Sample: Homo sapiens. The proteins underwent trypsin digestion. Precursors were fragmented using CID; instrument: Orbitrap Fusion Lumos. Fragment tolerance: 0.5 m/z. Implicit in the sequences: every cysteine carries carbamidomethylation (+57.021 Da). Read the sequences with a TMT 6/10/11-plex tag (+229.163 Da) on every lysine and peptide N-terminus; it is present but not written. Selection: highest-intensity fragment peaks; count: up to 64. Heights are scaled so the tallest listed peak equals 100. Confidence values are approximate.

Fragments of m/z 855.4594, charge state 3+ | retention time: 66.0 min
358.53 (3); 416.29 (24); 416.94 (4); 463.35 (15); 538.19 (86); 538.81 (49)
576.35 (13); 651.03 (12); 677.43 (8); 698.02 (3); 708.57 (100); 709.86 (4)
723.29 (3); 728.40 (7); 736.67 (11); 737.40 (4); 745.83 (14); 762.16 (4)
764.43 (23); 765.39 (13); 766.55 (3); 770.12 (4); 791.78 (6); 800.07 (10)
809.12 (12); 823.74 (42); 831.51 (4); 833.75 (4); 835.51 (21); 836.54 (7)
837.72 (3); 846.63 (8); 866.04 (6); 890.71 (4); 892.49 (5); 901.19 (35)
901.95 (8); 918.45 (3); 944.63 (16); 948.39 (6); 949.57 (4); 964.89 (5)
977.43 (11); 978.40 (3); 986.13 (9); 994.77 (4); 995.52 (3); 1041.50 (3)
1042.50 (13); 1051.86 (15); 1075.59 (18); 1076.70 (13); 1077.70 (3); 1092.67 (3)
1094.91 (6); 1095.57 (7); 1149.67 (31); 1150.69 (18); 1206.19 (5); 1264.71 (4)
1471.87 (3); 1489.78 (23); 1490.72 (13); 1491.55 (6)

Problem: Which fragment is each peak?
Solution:
463.35  y2 +SK
576.35  y3 +L
677.43  y4 +T
764.43  y5 +S
835.51  y6 +A
1092.67  y9 +GSL
1149.67  y10 +G
1264.71  y11 +D
1489.78  y13 +PQ
745.83  y13²⁺
831.51  b3 +KED
416.29  b3²⁺
1075.59  b5 +ED
538.19  b5²⁺
651.03  b7²⁺ +PQ
708.57  b8²⁺ +D
809.12  b11²⁺ +GGS
901.19  b13²⁺ +LA
944.63  b14²⁺ +S
1051.86  b16²⁺ +TL
800.07  b11-H2O²⁺
986.13  b15-H2O²⁺
1042.50  b16-H2O²⁺
736.67  b9²⁺ or y13-H2O²⁺
836.54  y6 iso1
1076.70  b5 iso1
1150.69  y10 iso1
1490.72  y13 iso1

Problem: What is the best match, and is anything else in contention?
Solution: KEDEDPQDGGSLASTLSK, firm